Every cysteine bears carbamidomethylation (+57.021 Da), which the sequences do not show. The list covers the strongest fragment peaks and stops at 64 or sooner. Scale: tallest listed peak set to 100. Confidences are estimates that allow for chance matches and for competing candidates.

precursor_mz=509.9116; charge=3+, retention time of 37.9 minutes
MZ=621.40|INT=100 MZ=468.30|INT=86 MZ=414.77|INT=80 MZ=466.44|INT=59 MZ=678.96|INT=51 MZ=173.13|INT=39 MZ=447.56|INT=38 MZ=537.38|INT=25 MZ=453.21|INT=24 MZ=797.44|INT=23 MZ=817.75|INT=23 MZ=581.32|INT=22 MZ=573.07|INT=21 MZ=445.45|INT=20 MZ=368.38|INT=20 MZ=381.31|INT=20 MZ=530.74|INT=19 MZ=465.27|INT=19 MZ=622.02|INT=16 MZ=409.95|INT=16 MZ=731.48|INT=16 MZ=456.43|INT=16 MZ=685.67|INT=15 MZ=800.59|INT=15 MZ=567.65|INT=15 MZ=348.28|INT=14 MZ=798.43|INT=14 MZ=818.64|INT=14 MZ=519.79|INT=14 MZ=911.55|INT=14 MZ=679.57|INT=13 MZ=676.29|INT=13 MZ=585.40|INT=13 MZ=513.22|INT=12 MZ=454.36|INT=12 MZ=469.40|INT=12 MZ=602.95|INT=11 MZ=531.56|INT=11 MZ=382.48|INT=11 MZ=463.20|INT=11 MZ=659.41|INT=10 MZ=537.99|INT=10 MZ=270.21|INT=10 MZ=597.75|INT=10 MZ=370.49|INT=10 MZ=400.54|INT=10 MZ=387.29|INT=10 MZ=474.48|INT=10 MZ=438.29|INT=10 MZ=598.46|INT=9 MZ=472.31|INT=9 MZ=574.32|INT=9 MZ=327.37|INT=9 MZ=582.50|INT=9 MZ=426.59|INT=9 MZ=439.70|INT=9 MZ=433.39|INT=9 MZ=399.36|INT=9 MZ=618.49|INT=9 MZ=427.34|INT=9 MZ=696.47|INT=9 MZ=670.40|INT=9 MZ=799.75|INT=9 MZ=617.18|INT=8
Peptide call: ASTTEIQSELSSM(+15.99)K (0.99)
Modifications: oxidation on M13
Monoisotopic mass: 1526.7134 Da
From protein: Sperm acrosome membrane-associated protein 1 (SPACA1, D5K8A9)
Protein positions: 255-268
Protein's organism: Sus scrofa
Peak identities:
381.31 → y3
399.36 → y7 2+
409.95 → b8 2+
463.20 → y8 2+
468.30 → y4
469.40 → y4 M+1
472.31 → b5-H2O
474.48 → b9 2+
519.79 → y9 2+
530.74 → b10 2+
574.32 → b11 2+
581.32 → y5
582.50 → y5 M+1
585.40 → b6-H2O
685.67 → y12 2+
731.48 → b7
797.44 → y7
798.43 → y7 M+1

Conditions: Sampled organism(s): Sus scrofa domesticus. Experimental condition: strain: Pietrain; material: epididymal spermatozoa; health: mature fertile; fraction: gel band 16; extract: SDS extraction, SDS-PAGE in-gel tryptic digest. Digested with trypsin. Spectra from LTQ Orbitrap Velos, fragmentation method CID. Expect fragment mass errors of up to 0.5 m/z.